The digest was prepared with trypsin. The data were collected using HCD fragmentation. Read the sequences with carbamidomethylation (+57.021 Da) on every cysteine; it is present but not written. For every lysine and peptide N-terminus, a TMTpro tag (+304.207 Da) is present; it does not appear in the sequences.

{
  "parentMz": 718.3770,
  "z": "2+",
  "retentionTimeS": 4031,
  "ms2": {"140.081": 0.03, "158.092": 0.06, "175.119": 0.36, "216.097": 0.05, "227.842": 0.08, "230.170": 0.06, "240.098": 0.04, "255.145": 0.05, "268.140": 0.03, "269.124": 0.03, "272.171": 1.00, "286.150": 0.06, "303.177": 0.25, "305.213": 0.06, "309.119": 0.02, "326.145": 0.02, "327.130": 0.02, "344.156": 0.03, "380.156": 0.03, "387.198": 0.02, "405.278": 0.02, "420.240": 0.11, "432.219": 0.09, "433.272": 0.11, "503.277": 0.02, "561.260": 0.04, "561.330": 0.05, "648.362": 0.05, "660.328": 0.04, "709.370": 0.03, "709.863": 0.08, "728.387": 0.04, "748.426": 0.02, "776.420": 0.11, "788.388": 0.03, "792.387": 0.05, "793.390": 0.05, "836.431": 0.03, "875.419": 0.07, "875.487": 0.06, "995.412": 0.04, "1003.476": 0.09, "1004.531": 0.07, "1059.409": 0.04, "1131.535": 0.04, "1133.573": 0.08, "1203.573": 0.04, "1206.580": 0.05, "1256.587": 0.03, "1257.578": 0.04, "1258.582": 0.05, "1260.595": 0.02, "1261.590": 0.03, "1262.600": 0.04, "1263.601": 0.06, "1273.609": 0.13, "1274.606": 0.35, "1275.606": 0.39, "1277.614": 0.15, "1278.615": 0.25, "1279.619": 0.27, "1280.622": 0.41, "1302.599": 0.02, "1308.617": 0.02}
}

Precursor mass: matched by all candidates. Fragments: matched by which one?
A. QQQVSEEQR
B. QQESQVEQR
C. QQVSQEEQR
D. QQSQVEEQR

Best fit: D

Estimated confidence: 99%
Ion assignments: 175.119 (y1); 303.177 (y2); 432.219 (y3); 561.260 (y4); 660.328 (y5); 788.388 (y6); 875.419 (y7); 1003.476 (y8); 433.272 (b1); 561.330 (b2); 648.362 (b3); 776.420 (b4); 875.487 (b5); 1004.531 (b6); 1133.573 (b7); 158.092 (y1-NH3); 286.150 (y2-NH3); 405.278 (a1); 748.426 (a4); 709.370 (precursor-H2O++); 709.863 (precursor-NH3++); 326.145 (internal QSQ-H2O); 344.156 (internal QSQ); 305.213 (tag ion)